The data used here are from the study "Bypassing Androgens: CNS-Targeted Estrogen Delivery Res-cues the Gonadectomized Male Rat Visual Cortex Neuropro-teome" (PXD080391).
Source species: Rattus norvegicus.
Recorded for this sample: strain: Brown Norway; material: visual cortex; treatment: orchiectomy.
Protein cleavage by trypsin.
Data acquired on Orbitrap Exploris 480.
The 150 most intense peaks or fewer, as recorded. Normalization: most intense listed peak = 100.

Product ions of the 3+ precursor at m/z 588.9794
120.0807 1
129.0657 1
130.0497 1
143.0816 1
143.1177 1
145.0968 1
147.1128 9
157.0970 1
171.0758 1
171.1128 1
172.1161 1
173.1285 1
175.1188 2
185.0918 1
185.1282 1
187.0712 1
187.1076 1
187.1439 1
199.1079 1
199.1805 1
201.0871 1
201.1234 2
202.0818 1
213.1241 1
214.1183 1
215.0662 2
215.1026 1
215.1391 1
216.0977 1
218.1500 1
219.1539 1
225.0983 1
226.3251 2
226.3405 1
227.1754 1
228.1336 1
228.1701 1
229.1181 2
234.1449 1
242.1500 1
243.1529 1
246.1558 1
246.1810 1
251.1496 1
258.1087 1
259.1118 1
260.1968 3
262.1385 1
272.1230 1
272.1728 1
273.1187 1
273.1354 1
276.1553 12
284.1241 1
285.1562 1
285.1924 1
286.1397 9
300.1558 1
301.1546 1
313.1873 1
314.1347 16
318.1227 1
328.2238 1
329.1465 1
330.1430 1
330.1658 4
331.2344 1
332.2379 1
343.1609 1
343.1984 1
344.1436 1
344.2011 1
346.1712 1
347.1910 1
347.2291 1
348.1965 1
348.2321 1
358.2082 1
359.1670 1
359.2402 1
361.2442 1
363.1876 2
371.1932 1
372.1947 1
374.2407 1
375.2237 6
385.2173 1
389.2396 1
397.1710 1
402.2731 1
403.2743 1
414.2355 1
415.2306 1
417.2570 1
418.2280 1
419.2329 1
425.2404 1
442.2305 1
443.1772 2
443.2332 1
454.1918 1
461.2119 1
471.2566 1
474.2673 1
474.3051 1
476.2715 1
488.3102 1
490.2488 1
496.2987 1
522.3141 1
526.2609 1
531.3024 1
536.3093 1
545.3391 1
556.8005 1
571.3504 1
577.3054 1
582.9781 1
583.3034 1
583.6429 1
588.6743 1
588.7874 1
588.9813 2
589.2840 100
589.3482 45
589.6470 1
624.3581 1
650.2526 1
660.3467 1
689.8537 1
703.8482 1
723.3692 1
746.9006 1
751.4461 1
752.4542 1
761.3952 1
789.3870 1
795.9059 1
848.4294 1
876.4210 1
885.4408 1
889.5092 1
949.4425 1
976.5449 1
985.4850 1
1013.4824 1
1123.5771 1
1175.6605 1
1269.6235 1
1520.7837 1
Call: FRQVEESHKQHLAR
Estimated probability: 90%
Other contenders: nothing close
Mods: none
Chemical formula: C76H121N27O22
Precursor error: -0.9 ppm
Backbone bonds with an ion: 10 of 13
Protein match: Noelin (Olfm1, Q62609)
Protein positions: 136-149
Organism: Rattus norvegicus
Stretches of unproven order: F1-V4
Fragment annotation: 175.12 y1; 246.16 y2; 359.24 y3; 496.30 y4; 624.36 y5; 752.45 y6; 889.51 y7; 976.54 y8; 531.30 b4; 660.35 b5; 789.39 b6; 876.42 b7; 1013.48 b8; 1269.62 b10; 703.85 b11++; 795.91 b13++; 761.40 a6; 848.43 a7; 985.49 a8; 582.98 parent-H2O+++; 583.30 parent-NH3+++; 588.98 parent+++; 120.08 imm(F); 583.64 parent-NH3+++ iso1